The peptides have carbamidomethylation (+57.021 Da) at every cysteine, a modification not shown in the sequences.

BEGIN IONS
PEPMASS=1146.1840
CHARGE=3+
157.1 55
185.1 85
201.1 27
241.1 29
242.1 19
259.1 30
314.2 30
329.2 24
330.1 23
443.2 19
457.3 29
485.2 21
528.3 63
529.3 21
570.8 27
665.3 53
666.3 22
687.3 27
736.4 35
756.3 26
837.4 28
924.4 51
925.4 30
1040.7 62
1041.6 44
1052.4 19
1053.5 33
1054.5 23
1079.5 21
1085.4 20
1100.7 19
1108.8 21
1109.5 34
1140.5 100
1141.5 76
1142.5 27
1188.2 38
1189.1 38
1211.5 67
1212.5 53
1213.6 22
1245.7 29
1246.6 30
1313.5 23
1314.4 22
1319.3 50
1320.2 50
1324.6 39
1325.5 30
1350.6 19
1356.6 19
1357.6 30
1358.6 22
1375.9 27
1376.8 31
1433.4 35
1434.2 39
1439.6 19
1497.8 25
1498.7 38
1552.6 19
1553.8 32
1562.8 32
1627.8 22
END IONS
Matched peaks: y2 = 242.1 | y3 = 329.2 | y4 = 457.3 | y5 = 528.3 | y6 = 665.3 | y7 = 736.4 | y8 = 837.4 | y9 = 924.4 | y10 = 1053.5 | y11 = 1140.5 | y11 2+ = 570.8 | y12 = 1211.5 | y13 = 1324.6 | y14 = 1439.6 | y15 = 1552.6 | y20 2+ = 1040.7 | y23 2+ = 1188.2 | y24 2+ = 1245.7 | y25 2+ = 1319.3 | y26 2+ = 1375.9 | y27 2+ = 1433.4 | y28 2+ = 1497.8 | b2 = 185.1 | b3 = 314.2 | b4 = 443.2 | b6 = 687.3 | b12 = 1357.6 | a2 = 157.1 | y31 3+ or y21 2+ = 1108.8 | y5 M+1 = 529.3 | y6 M+1 = 666.3 | y9 M+1 = 925.4 | y10 M+1 = 1054.5 | y11 M+1 = 1141.5 | y12 M+1 = 1212.5 | y13 M+1 = 1325.5 | b12 M+1 = 1358.6
Putative peptide: LAEEEDLFDSAHPEEGDLDLASESTAHAQSSK[+8.0142], probability 99%
Modifications: a heavy SILAC label on K32
Mass error: -0.5 ppm
Share of listed intensity explained: 65%
Bonds covered: 23 of 31
Observed mass: 3435.530 Da

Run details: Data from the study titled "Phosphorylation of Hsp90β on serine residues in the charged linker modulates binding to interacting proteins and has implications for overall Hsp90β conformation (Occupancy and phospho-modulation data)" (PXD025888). The sample material stems from Homo sapiens. Run on Orbitrap Fusion. Fragment tolerance: 0.5 m/z.